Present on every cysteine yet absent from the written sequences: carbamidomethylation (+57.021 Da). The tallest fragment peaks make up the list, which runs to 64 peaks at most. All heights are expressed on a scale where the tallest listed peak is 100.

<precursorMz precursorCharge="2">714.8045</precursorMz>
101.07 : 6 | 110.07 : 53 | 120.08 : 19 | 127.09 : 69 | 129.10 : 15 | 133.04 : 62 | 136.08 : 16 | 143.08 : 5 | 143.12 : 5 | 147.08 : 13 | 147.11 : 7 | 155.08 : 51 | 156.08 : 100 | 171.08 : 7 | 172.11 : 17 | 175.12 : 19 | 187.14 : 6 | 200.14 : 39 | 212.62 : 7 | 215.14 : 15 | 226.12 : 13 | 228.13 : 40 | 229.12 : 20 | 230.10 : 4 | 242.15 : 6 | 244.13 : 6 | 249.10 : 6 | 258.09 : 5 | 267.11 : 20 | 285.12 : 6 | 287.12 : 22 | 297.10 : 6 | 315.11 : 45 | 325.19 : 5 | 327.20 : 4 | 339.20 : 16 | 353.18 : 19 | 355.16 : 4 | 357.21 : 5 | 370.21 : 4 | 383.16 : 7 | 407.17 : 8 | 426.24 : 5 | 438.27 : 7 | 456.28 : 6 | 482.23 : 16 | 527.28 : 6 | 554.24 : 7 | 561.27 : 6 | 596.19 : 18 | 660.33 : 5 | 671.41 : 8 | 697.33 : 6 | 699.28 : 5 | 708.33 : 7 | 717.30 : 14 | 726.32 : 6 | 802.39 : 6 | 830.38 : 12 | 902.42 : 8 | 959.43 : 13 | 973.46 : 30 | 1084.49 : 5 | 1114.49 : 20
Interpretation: GPCPDGHFYLEH [0.99]
Molecular formula: C64H85N17O19S
Monoisotopic mass: 1427.5928 Da
Precursor neutral mass: 1427.594 Da
Specificity: one end was not made by the enzyme
Peaks accounted for: 110.07 [Imm-H] | 120.08 [Imm-F] | 127.09 [a2] | 133.04 [Imm-C(cam)] | 136.08 [Imm-Y] | 155.08 [b2] | 156.08 [y1] | 230.10 [PC-CO internal] | 258.09 [PC internal] | 267.11 [y2-H2O] | 285.12 [y2] | 287.12 [a3] | 297.10 [b3-H2O] | 315.11 [b3] | 407.17 [PDGH internal] | 554.24 [PDGHF internal] | 561.27 [y4] | 708.33 [y5] | 717.30 [PDGHFY internal] | 902.42 [y7] | 1114.49 [y9]

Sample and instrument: Sample origin: Homo sapiens. Conditions of this sample: material: brain microvessels; extract: tryptic peptides (FASP). The digestion used trypsin. Setup: Q Exactive HF, HCD.